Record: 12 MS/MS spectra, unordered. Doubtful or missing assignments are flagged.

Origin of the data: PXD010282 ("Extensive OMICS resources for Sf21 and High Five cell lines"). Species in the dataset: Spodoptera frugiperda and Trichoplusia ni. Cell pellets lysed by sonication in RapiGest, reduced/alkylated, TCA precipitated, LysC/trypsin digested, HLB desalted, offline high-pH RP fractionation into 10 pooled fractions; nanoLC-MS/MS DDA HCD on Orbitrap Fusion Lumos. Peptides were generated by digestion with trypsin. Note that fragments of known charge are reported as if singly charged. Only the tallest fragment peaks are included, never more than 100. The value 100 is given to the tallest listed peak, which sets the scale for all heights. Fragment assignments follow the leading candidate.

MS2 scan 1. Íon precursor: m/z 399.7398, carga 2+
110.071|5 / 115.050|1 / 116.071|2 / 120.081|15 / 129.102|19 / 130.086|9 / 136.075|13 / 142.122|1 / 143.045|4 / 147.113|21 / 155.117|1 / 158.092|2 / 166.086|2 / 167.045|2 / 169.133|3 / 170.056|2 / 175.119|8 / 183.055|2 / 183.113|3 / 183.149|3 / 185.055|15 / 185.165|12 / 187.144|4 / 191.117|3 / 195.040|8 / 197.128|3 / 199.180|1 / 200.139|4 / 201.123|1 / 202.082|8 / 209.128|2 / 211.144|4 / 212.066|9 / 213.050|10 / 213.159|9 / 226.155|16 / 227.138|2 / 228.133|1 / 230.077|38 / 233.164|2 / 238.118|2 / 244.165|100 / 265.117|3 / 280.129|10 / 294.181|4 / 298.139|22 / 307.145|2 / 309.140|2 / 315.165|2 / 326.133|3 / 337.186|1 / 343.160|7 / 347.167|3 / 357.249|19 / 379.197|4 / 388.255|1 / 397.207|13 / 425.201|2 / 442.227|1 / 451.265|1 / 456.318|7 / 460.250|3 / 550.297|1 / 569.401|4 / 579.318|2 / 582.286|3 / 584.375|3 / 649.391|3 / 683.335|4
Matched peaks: 147.113 y1 +K; 244.165 y2 +P; 357.249 y3 +I; 456.318 y4 +V; 569.401 y5 +I; 230.077 b2 +N[+0.9840]N; 343.160 b3 +I; 442.227 b4 +V; 129.102 y1-H2O; 130.086 y1-NH3; 226.155 y2-H2O; 227.138 y2-NH3; 212.066 b2-H2O; 213.050 b2-NH3; 326.133 b3-NH3; 425.201 b4-NH3; 202.082 a2; 315.165 a3; 183.149 int(IP-CO); 185.165 int(IV-CO); 200.139 int(NI-CO); 211.144 int(IP); 213.159 int(IV); 228.133 int(NI)
Match: N[+0.9840]NIVIPK (0.50); else NN[+0.9840]IVIPK (0.50)

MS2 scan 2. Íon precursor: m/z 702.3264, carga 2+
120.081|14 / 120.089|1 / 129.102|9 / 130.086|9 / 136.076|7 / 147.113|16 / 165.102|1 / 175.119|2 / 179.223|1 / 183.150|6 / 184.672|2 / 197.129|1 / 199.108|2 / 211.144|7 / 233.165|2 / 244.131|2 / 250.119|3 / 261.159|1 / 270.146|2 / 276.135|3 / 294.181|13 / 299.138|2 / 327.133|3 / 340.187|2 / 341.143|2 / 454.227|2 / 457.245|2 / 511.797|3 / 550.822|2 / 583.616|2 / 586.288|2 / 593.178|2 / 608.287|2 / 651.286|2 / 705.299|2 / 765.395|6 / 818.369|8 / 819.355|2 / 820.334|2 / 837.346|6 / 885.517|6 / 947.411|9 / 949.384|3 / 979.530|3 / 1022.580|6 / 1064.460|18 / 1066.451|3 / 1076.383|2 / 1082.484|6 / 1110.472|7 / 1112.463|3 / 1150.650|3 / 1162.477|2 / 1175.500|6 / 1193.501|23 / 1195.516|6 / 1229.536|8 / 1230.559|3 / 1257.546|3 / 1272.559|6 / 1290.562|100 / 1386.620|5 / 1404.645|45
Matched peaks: 147.113 y1 +K; 294.181 y2 +F; 457.245 y3 +Y; 586.288 y4 +E; 837.346 y6 +ND[+21.9819]; 1064.460 y8 +NL; 1193.501 y9 +E; 1290.562 y10 +P; 211.144 b2 +LP; 340.187 b3 +E; 454.227 b4 +N; 818.369 b7 +LND[+21.9819]; 947.411 b8 +E; 1110.472 b9 +Y; 1257.546 b10 +F; 129.102 y1-H2O; 130.086 y1-NH3; 1175.500 y9-H2O; 1272.559 y10-H2O; 183.150 a2; 1082.484 a9; 341.143 int(PEN); 120.081 F immonium; 136.076 Y immonium
Match: LPENLNDEYFK with a sodium ion in place of a proton (+21.982 Da); the site is not settled (0.90)
Protein match: Large ribosomal subunit protein eL6 (LOC113503104, A0A7E5WJ27)

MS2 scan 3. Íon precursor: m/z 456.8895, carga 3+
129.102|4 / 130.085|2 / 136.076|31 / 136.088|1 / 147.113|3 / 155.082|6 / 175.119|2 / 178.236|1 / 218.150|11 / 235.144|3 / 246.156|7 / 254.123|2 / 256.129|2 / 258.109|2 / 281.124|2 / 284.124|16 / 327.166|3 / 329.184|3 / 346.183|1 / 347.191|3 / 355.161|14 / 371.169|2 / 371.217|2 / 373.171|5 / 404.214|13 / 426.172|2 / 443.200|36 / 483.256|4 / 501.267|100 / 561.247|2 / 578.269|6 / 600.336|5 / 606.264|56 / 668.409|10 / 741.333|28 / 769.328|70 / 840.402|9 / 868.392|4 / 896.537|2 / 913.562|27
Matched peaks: 147.113 y1 +K; 218.150 y2 +A; 347.191 y3 +E; 404.214 y4 +G; 501.267 y5 +P; 600.336 y6 +V; 443.200 b4; 606.264 b5 +Y; 769.328 b6 +Y; 868.392 b7 +V; 129.102 y1-H2O; 130.085 y1-NH3; 329.184 y3-H2O; 483.256 y5-H2O; 254.123 b2-NH3; 426.172 b4-NH3; 578.269 a5; 741.333 a6; 840.402 a7; 155.082 int(PG); 258.109 int(GEA); 284.124 int(PGE); 355.161 int(PGEA); 136.076 Y immonium
Match: NRGN[+0.9840]YYVPGEAK (0.85); else N[+0.9840]RGNYYVPGEAK (0.15)
Elemental formula: C60H89N17O20 | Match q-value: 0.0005 | Order not shown by the fragments: N1-N4

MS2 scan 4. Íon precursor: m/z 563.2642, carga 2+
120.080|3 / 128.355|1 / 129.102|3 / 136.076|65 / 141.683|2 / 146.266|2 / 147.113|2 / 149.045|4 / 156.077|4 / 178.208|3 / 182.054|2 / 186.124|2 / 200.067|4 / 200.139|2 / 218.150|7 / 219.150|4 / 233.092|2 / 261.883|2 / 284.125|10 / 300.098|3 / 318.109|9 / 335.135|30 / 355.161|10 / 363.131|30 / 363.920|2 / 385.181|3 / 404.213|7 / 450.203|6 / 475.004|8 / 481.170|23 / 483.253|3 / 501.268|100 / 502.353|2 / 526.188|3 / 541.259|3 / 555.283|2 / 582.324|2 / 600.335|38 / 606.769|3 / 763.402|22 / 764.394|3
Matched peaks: 147.113 y1 +K; 218.150 y2 +A; 404.213 y4 +GE; 501.268 y5 +P; 600.335 y6 +V; 763.402 y7 +Y; 200.067 b2 +[+27.9949]-GN; 363.131 b3 +Y; 129.102 y1-H2O; 200.139 y2-H2O; 483.253 y5-H2O; 582.324 y6-H2O; 182.054 b2-H2O; 335.135 a3; 284.125 int(PGE); 355.161 int(PGEA); 136.076 Y immonium
Match: [+27.9949]-GNYYVPGEAK (0.90)
Elemental formula: C51H72N12O17 | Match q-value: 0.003 | Order not shown by the fragments: G1-N2, G7-E8

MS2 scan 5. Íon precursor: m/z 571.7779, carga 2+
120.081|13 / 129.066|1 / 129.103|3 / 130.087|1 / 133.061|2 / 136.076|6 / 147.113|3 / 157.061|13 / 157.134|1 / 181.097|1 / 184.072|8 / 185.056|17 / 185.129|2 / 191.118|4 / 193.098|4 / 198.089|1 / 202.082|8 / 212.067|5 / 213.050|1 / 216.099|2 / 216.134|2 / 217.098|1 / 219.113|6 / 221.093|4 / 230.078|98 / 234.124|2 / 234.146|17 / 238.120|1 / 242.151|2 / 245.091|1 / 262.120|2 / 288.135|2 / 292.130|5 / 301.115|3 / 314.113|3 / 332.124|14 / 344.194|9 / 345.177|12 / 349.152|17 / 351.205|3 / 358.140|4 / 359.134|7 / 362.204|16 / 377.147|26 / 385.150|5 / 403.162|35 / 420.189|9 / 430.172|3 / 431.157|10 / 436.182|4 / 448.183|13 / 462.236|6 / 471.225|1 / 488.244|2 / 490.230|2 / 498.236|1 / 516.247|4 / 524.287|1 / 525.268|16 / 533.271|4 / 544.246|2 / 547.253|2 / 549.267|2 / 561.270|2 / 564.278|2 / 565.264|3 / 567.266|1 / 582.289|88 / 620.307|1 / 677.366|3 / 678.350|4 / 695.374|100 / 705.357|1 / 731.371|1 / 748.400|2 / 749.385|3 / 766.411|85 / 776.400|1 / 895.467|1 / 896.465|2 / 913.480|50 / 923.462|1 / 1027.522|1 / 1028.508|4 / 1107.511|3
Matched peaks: 147.113 y1 +K; 234.146 y2 +S; 362.204 y3 +Q; 525.268 y4 +Y; 582.289 y5 +G; 695.374 y6 +L; 766.411 y7 +A; 913.480 y8 +F; 1028.508 y9 +N[+0.9840]; 230.078 b2 +NN[+0.9840]; 377.147 b3 +F; 448.183 b4 +A; 561.270 b5 +L; 129.103 y1-H2O; 130.087 y1-NH3; 216.134 y2-H2O; 344.194 y3-H2O; 345.177 y3-NH3; 564.278 y5-H2O; 565.264 y5-NH3; 677.366 y6-H2O; 678.350 y6-NH3; 748.400 y7-H2O; 749.385 y7-NH3; 895.467 y8-H2O; 212.067 b2-H2O; 213.050 b2-NH3; 359.134 b3-H2O; 430.172 b4-H2O; 431.157 b4-NH3; 544.246 b5-NH3; 202.082 a2; 349.152 a3; 420.189 a4; 533.271 a5; 157.134 int(AL-CO); 185.129 int(AL); 191.118 int(FA-CO); 193.098 int(GY-CO); 198.089 int(QS-H2O); 216.099 int(QS); 219.113 int(FA); 221.093 int(GY); 242.151 int(ALG); 292.130 int(YQ); 436.182 int(GYQS); 462.236 int(LGYQ); 120.081 F immonium; 136.076 Y immonium
Match: NN[+0.9840]FALGYQSK (0.55); else N[+0.9840]NFALGYQSK (0.40)

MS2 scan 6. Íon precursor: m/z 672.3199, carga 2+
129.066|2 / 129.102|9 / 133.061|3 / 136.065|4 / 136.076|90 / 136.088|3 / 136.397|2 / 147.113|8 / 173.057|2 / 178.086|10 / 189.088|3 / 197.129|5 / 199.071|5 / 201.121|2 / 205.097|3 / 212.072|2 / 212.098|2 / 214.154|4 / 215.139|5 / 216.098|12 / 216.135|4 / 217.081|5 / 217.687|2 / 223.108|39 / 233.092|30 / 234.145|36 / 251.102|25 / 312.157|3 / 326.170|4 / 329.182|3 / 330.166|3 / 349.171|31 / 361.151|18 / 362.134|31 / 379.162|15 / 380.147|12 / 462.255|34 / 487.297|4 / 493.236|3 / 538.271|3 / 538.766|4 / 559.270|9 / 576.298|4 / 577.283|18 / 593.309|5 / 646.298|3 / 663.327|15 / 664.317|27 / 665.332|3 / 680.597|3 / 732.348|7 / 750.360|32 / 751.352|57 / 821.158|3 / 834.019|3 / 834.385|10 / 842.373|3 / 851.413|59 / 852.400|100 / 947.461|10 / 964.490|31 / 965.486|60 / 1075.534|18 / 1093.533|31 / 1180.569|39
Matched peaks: 147.113 y1 +K; 234.145 y2 +S; 349.171 y3 +D; 462.255 y4 +L; 577.283 y5 +N[+0.9840]; 664.317 y6 +S; 751.352 y7 +S; 852.400 y8 +T; 965.486 y9 +L; 1093.533 y10 +Q; 1180.569 y11 +S; 251.102 b2 +YS; 379.162 b3 +Q; 129.102 y1-H2O; 216.135 y2-H2O; 559.270 y5-H2O; 646.298 y6-H2O; 834.385 y8-H2O; 947.461 y9-H2O; 1075.534 y10-H2O; 538.271 y10-H2O(2+); 538.766 y10-NH3(2+); 233.092 b2-H2O; 361.151 b3-H2O; 362.134 b3-NH3; 223.108 a2; 189.088 int(TS); 197.129 int(LT-H2O); 215.139 int(LT); 216.098 int(SQ); 329.182 int(SQL); 136.076 Y immonium
Match: YSQLTSSN[+0.9840]LDSK (0.75); else YSQ[+0.9840]LTSSNLDSK (0.15)

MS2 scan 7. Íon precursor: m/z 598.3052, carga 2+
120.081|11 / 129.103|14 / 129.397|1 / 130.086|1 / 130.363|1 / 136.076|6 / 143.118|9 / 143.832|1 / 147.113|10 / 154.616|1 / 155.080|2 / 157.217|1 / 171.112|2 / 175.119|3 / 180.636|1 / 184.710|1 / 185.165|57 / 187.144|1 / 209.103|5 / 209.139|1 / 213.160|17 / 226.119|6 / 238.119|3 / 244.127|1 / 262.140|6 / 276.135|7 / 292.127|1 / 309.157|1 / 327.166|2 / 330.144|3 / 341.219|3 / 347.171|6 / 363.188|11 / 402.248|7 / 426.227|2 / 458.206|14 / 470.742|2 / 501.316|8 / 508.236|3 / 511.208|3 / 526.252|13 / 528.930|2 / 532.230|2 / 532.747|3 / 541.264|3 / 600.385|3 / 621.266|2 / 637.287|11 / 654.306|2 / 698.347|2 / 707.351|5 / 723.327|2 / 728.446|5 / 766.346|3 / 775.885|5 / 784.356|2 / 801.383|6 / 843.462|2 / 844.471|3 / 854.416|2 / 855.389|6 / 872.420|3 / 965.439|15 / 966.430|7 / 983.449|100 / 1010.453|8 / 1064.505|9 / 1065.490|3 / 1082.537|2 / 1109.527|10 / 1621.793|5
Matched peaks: no assignments
Match: no reliable match

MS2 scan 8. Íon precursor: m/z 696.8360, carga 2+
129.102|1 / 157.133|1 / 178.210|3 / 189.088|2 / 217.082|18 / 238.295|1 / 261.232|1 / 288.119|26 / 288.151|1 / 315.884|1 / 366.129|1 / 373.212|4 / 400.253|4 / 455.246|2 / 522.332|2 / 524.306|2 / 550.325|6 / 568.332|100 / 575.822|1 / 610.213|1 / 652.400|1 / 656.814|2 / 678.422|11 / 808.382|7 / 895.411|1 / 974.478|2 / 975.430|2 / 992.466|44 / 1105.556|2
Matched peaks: no assignments
Match: not identified

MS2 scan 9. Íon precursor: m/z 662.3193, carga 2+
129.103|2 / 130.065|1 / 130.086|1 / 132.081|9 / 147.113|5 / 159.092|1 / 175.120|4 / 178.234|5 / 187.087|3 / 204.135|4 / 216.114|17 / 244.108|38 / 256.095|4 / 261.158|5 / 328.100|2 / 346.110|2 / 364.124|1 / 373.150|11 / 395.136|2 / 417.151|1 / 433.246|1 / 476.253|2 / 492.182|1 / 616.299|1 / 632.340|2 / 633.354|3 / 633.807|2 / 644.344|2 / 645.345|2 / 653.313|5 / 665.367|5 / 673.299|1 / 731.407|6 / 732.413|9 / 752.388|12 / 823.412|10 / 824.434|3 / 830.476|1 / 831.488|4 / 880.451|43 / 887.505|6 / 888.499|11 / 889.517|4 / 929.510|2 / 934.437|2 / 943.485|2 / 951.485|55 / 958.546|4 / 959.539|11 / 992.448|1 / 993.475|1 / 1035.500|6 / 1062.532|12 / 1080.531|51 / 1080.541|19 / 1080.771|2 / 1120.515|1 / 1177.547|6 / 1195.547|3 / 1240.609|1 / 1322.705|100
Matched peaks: no assignments
Match: no peptide assigned

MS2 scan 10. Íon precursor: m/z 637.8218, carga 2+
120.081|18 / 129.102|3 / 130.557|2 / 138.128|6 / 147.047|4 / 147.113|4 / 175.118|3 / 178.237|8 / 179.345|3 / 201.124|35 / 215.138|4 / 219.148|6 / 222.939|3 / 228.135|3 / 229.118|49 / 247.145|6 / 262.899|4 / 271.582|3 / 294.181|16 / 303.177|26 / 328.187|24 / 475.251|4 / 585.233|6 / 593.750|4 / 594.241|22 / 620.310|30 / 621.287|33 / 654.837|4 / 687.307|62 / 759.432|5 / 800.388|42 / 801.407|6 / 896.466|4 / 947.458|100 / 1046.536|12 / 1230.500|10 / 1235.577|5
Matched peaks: 175.118 y1 +R; 303.177 y2 +Q; 687.307 y6; 800.388 y7 +I; 947.458 y8 +F; 229.118 b2 +DL; 328.187 b3 +V; 475.251 b4 +F; 201.124 a2; 215.138 int(IT); 219.148 int(VF-CO); 247.145 int(VF); 120.081 F immonium
Match: DLVFITN[-17.0265]ADQR (0.70)

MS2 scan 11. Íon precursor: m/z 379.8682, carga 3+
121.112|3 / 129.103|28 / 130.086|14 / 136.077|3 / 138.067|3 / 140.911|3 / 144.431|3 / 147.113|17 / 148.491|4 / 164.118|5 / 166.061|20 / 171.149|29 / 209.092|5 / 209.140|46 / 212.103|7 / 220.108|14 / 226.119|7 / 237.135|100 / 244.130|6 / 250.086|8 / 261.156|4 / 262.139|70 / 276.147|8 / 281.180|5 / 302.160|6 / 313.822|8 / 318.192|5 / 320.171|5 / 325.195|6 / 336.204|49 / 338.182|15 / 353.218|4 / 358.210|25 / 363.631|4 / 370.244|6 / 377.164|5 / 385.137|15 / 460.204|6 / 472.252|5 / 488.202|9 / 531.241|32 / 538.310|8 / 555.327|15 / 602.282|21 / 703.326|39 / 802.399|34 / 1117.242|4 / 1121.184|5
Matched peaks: 147.113 y1 +K; 262.139 y2 +D; 377.164 y3 +D; 460.204 y4 +T[-18.0106]; 531.241 y5 +A; 602.282 y6 +A; 703.326 y7 +T; 802.399 y8 +V; 313.822 y9(3+) +H; 336.204 b3 +VVH; 129.103 y1-H2O; 130.086 y1-NH3; 244.130 y2-H2O; 318.192 b3-H2O; 171.149 a2; 209.140 int(VH-CO); 226.119 int(AAT[-18.0106]); 237.135 int(VH); 320.171 int(HVT-H2O); 338.182 int(HVT); 385.137 int(AT[-18.0106]DD)
Match: VVHVTAAT[-18.0106]DDK (0.75); else VHVVTAAT[-18.0106]DDK (0.05); else VVHVTAATD[-18.0106]DK (0.05)

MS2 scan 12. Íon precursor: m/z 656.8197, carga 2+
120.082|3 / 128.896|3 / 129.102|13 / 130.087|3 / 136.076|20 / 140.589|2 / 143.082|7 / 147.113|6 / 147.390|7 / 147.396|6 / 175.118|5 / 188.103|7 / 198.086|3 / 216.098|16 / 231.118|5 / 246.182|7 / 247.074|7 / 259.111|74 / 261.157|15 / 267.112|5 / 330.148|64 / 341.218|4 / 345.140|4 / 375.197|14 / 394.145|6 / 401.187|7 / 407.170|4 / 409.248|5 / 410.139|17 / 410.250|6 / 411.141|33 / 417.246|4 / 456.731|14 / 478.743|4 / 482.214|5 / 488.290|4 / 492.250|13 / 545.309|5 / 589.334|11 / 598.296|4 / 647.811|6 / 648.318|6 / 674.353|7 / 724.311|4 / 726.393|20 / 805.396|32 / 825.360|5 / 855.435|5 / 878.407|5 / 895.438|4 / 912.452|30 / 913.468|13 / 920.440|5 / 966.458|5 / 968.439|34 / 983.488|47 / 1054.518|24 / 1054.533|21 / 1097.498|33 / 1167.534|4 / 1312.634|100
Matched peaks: 147.113 y1 +K; 261.157 y2 +N; 375.197 y3 +N; 488.290 y4 +I; 589.334 y5 +T; 726.393 y6 +H; 855.435 y7 +E; 912.452 y8 +G; 456.731 y8(2+); 983.488 y9 +A; 492.250 y9(2+); 1054.533 y10 +A; 259.111 b2 +[+27.9949]-VM; 330.148 b3 +A; 401.187 b4 +A; 724.311 b7 +GEH; 825.360 b8 +T; 129.102 y1-H2O; 130.087 y1-NH3; 895.438 y8-NH3; 966.458 y9-NH3; 920.440 b9-H2O; 231.118 a2; 647.811 p-H2O(2+); 648.318 p-NH3(2+); 1312.634 p; 143.082 int(AA); 267.112 int(EH)
Match: [+27.9949]-VMAAGEHTINNK (0.90)
Elemental formula: C54H89N17O19S | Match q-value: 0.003 | Order not shown by the fragments: V1-M2